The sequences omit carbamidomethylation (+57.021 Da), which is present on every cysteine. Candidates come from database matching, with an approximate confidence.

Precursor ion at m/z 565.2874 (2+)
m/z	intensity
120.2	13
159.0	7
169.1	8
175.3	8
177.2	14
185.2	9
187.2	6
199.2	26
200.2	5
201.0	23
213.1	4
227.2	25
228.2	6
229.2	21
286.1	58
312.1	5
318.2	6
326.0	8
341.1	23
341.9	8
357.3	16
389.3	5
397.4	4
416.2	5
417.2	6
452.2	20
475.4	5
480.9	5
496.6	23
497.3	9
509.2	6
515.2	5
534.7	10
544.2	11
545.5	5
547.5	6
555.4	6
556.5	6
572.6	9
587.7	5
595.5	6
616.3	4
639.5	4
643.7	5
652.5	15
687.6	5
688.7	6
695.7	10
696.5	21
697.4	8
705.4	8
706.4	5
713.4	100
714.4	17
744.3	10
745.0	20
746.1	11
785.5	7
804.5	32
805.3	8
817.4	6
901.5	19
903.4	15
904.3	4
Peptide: VEGMPAEIQR (secure)
Modifications: none; Elemental formula: C47H80N14O16S; Calculated mass: 1128.5597 Da; Backbone bonds with an ion: 7 of 9; Source protein: Glutamyl-tRNA(Gln) amidotransferase subunit A (gatA, A9W748); Protein's organism: Methylorubrum extorquens; Measured neutral mass: 1128.560 Da; Order not fixed by the main ion series: V1-E2, I8-Q9
Assigned peaks: y1 (175.3), y3 (416.2), y4 (545.5), y5 (616.3), y6 (713.4), y6^2+ (357.3), y8 (901.5), b2 (229.2), b3 (286.1), b4 (417.2), b7 (714.4), a4 (389.3), prec-H2O^2+ (556.5)

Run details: Organism: Methylorubrum extorquens PA1. Sample conditions: strain: PA1; material: bacterial cells. Digest: trypsin. Acquired on Orbitrap Fusion with HCD. Low-resolution MS/MS; allow 0.5 m/z on fragment masses.